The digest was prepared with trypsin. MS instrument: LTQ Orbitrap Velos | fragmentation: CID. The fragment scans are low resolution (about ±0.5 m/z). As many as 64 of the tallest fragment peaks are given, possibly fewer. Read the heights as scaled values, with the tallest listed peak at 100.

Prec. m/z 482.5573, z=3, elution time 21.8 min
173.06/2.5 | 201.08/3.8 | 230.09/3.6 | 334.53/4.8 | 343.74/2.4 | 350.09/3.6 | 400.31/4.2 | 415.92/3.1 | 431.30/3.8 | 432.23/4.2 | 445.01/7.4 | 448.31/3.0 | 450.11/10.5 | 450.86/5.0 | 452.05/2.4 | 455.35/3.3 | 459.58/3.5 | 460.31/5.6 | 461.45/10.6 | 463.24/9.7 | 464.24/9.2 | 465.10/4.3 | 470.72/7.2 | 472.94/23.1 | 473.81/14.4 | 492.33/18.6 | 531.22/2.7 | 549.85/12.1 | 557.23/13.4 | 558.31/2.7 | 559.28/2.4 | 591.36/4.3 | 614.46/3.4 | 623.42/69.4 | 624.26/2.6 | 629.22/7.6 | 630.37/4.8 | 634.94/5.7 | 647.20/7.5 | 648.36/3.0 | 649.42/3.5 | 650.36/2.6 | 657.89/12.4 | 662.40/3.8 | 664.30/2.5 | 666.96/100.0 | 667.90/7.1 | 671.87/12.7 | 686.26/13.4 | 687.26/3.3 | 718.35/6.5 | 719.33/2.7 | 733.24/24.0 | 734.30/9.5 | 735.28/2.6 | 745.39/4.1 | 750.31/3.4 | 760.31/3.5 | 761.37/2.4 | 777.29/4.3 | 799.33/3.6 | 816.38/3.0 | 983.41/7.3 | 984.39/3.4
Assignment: ISM[Oxidation]DPSIEGTHDK (confidence 0.99)
PTMs: oxidation on M3; Cleavages seen: 7 of 12; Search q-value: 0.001; Stretches of unproven order: P5-S6, G9-K13
Fragment annotation: 173.06 -> a2; 201.08 -> b2; 343.74 -> y6 2+; 400.31 -> y7 2+; 463.24 -> b4; 492.33 -> y9 2+; 549.85 -> y10 2+; 557.23 -> y5; 558.31 -> y5 isotope; 623.42 -> y11 2+; 629.22 -> b6-H2O; 647.20 -> b6; 648.36 -> b6 isotope; 657.89 -> y12-H2O 2+; 666.96 -> y12 2+; 686.26 -> y6; 687.26 -> y6 isotope; 760.31 -> b7; 799.33 -> y7; 983.41 -> y9; 984.39 -> y9 isotope